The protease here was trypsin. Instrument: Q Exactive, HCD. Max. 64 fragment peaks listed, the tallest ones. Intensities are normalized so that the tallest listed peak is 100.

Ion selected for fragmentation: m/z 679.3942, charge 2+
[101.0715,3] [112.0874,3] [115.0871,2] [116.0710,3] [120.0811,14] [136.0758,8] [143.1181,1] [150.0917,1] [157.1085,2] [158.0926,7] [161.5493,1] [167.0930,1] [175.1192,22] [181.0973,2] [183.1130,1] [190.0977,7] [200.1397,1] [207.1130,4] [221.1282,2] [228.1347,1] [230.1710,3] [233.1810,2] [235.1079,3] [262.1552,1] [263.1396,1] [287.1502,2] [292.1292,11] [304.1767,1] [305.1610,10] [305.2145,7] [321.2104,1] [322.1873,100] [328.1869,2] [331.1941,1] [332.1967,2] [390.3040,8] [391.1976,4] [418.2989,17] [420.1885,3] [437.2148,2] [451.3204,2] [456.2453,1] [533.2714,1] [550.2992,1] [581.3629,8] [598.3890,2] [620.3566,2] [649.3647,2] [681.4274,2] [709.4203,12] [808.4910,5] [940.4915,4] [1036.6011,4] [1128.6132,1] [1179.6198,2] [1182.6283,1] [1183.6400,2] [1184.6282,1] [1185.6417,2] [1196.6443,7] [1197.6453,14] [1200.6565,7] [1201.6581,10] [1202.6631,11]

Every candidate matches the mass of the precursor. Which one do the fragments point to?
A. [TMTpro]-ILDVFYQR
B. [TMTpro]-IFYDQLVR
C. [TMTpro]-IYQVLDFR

Option C: [TMTpro]-IYQVLDFR. Totals of matched b and y ions: 3 for A, 3 for B and 11 for C.

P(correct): 99%
Fragment matches:
imm(Q)	101.0715
imm(R-NH3)	112.0874
imm(F)	120.0811
imm(Y)	136.0758
y_1-H2O	157.1085
y_1-NH3	158.0926
y_1	175.1192
int QV-CO	200.1397
int QV	228.1347
int YQ	292.1292
y_2-H2O	304.1767
y_2-NH3	305.1610
cleaved tag	305.2145
y_2	322.1873
int VLD	328.1869
a_1	390.3040
int YQV	391.1976
b_1	418.2989
y_3-NH3	420.1885
y_3	437.2148
int QVLD	456.2453
y_4-NH3	533.2714
y_4	550.2992
b_2	581.3629
y_5	649.3647
a_3	681.4274
b_3	709.4203
b_4	808.4910
y_7	940.4915
b_6	1036.6011